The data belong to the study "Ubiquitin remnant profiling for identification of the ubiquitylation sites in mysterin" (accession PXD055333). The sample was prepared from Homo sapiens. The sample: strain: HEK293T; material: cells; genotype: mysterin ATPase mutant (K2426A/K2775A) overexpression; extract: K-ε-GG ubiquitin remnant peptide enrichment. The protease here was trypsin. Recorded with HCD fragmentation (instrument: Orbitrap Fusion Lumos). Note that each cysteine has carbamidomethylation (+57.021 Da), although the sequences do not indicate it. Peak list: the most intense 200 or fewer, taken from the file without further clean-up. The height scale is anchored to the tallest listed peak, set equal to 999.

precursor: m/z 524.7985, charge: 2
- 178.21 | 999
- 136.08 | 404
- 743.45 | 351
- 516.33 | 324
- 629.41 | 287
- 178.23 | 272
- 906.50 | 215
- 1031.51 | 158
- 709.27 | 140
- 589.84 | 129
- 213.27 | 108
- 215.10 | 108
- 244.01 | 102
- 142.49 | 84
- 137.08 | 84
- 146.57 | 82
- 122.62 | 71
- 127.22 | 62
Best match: AAYNLVK(gg)R
Confidence: 99%
Theoretical neutral mass: 1047.5825 Da | Share of listed intensity explained: 42% | Measured neutral mass: 1047.582 Da
Peak labels: 136.08 imm Y; 137.08 imm Y iso1; 516.33 y3; 629.41 y4; 743.45 y5; 906.50 y6